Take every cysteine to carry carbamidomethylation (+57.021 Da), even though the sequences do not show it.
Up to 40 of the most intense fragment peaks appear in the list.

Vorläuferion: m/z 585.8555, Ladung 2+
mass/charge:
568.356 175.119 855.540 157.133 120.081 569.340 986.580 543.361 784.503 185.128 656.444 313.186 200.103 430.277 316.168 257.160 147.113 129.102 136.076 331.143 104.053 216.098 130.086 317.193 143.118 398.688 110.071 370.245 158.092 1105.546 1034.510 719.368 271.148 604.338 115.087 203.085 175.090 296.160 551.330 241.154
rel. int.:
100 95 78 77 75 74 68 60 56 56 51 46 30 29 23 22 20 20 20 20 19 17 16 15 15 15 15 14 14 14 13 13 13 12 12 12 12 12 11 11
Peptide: AIMAQILLAAR, 0.99
Modifications: none | Molecular formula: C52H95N15O13S | Theoretical neutral mass: 1169.6954 Da | Precursor mass error: +0.9 ppm | Explained intensity: 59% | Bonds covered: 8 of 10 | Precursor neutral mass: 1169.696 Da | Order not shown by the fragments: A1-I2
Peak assignments:
104.053	immonium M
157.133	a2
158.092	y1-NH3
175.090	internal MA-CO
175.119	y1
185.128	b2
200.103	internal AQ
203.085	internal MA
313.186	internal AQI
316.168	b3
317.193	y3
331.143	internal MAQ
430.277	y4
543.361	y5
656.444	y6
784.503	y7
855.540	y8
986.580	y9

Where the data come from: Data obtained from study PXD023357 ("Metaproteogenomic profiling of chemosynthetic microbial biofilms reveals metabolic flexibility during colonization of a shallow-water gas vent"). Experimental condition: organism: microbial mat metagenome (Epsilon- and Gammaproteobacteria); material: filamentous microbial biofilm; setting: shallow-water marine gas vent, about 3 m depth; extract: total protein, Laemmli buffer and urea, in-gel trypsin digest; method: label-free nanoLC-MS/MS, C18, Q Exactive HF, data-dependent acquisition. Digested with trypsin.